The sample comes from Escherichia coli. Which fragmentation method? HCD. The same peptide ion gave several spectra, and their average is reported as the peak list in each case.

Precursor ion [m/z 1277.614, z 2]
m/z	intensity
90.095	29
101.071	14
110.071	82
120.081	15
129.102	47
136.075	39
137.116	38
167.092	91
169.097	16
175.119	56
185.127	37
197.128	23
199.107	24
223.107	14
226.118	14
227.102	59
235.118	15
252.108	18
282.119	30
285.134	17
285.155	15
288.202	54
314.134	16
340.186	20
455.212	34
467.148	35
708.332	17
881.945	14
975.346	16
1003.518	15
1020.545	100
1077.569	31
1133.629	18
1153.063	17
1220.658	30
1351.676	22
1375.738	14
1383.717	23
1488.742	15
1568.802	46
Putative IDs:
* YSPELDSH(cam)GQYSLPASGKYELR (strong)
Modified residues: carbamidomethylation on H8
Monoisotopic mass: 2553.2136 Da
Explained intensity: 59%
Bonds covered: 8 of 21
From protein: Inhibitor of g-type lysozyme (pliG, P76002)
Residues: 89-110
Organism: Escherichia coli
Peaks accounted for:
90.095	29	?
101.071	14	Q immonium
110.071	82	H immonium
120.081	15	?
129.102	47	?
136.075	39	Y immonium
137.116	38	?
167.092	91	?
169.097	16	internal-PA
175.119	56	y1
185.127	37	?
197.128	23	?
199.107	24	internal-PE-CO
223.107	14	a2
226.118	14	?
227.102	59	internal-PE
235.118	15	?
252.108	18	internal-H(cam)G
282.119	30	internal-SH(cam)
285.134	17	?
285.155	15	?
288.202	54	y2
314.134	16	internal-SPE
340.186	20	internal-PEL
455.212	34	internal-PELD
467.148	35	?
708.332	17	?
881.945	14	y15 2+
975.346	16	?
1003.518	15	y9-NH3
1020.545	100	y9
1077.569	31	?
1133.629	18	y10
1153.063	17	?
1220.658	30	y11
1351.676	22	?
1375.738	14	?
1383.717	23	y12
1488.742	15	?
1568.802	46	y14